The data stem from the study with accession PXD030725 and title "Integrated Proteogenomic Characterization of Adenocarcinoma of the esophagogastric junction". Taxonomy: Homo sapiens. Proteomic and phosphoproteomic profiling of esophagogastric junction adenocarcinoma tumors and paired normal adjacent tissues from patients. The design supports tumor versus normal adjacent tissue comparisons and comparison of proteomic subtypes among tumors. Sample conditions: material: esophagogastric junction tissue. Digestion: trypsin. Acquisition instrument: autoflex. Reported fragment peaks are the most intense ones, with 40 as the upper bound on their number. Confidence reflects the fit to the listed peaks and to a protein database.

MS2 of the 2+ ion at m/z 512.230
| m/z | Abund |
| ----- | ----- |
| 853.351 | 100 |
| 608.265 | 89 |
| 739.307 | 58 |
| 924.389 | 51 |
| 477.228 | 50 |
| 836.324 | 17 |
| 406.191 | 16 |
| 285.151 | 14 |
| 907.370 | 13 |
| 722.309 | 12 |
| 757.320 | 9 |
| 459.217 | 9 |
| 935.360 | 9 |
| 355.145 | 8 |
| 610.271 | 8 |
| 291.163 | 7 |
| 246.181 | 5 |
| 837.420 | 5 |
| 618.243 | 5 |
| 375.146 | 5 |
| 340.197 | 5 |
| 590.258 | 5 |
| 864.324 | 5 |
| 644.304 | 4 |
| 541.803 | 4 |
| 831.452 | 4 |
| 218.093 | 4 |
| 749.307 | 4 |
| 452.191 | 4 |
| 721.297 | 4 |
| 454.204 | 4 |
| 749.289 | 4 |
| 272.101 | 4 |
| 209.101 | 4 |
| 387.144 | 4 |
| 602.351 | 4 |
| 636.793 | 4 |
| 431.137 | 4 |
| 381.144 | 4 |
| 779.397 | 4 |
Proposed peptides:
- VANMMADSGK: 0.99
Calculated monoisotopic mass: 1022.4525 Da | Explained intensity: 76% | Bond coverage: 7 of 9 | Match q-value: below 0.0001 | From protein: Phospholipase B-like 1 (PLBD1, Q6P4A8) | Precursor neutral mass: 1022.445 Da | Order not shown by the fragments: S8-K10
Ions assigned: 285.151: b3, 291.163: y3, 406.191: y4, 459.217: y5-H2O, 477.228: y5, 590.258: y6-H2O, 608.265: y6, 721.297: y7-H2O, 739.307: y7, 836.324: y8-NH3, 853.351: y8, 907.370: y9-NH3, 924.389: y9